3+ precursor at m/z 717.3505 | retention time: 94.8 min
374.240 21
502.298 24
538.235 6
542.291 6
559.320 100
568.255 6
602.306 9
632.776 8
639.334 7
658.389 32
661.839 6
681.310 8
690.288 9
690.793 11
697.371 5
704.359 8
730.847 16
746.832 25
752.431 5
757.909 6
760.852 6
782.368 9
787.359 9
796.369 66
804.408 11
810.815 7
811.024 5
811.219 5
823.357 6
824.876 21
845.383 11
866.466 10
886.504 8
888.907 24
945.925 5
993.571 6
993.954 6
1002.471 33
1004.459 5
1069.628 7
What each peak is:
  374.240 y3 +NIK
  502.298 y4 +Q
  559.320 y5 +G
  658.389 y6 +V
  886.504 y8 +DL
  568.255 b10 2+
  632.776 b11 2+ +Q(+0.98)
  690.288 b12 2+ +D
  746.832 b13 2+ +L
  796.369 b14 2+ +V
  824.876 b15 2+ +G
  888.907 b16 2+ +Q
  945.925 b17 2+ +N
  1002.471 b18 2+ +I
  542.291 y5-NH3
  787.359 b14-H2O 2+
  993.954 b18-NH3 2+
  690.793 b12 2+ isotope
Proposed sequence: IMHGFEAMAFQ(+0.98)DLVGQNIK
Conf.: 95%
Modified residues: deamidation on Q11
Elemental formula: C96H148N24O28S2
Theoretical neutral mass: 2149.0336 Da
Error: -1.8 ppm
Intensity explained: 71%
Backbone bonds with an ion: 9 of 18
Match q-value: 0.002
Neutral mass: 2149.030 Da

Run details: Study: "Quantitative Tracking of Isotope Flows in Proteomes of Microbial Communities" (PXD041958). Chemoautotrophic acid mine drainage biofilms grown in laboratory bioreactors with (15NH4)2SO4 as nitrogen source; whole-cell protein extract digested and analysed by LC-MS/MS on an LTQ Orbitrap Velos with Orbitrap MS2. Experimental condition: organism: acid mine drainage microbial community; material: biofilm; time: time point 0; setting: laboratory bioreactor, 40 °C, aerobic. Proteolysis: trypsin. Instrument and fragmentation method: LTQ Orbitrap Velos, CID.